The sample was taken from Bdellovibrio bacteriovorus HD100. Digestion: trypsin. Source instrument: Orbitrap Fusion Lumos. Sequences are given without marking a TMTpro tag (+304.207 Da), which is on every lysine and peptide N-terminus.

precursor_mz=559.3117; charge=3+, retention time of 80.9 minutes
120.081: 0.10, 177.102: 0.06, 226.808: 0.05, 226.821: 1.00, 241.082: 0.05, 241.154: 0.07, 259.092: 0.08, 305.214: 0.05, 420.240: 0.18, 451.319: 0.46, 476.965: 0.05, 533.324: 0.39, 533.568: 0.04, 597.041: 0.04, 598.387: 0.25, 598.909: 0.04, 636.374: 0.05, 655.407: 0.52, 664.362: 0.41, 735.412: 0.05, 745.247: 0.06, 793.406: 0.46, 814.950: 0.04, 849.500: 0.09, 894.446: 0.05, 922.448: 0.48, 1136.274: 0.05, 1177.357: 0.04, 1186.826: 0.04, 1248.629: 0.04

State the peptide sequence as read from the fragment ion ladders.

The neutral mass is 1674.913 Da for the 3+ precursor at m/z 559.3117.

y ions read from the C-terminal end; the starting point is water plus a proton (19.018):
y1 451.319: +432.301 = K(+304.21)
y2 598.387: +147.068 = F
y3 655.407: +57.020 = G
Whole peptide (MH+) minus the last y ion: 1020.51 = an unresolved gap

Here is the b series, read from the N-terminus and starting from a proton (1.007):
b1 420.240: +419.233 = D with the terminal +304.21
b2 533.324: +113.084 = L/I
b3 664.362: +131.038 = M
b4 793.406: +129.044 = E
b5 922.448: +129.042 = E

Joining the ladders at b 922.448 and y 655.407: 99.07 = V

The match is DIMEEVGFK (calculated mass 1674.915 Da). Note that the steps do not separate L from I.

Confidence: 99%
Fragment ions: 120.081 immonium F, 241.082 internal EE-H2O, 259.092 internal EE, 305.214 intact tag, 420.240 b1, 451.319 y1, 533.324 b2, 598.387 y2, 636.374 a3, 655.407 y3, 664.362 b3, 793.406 b4, 922.448 b5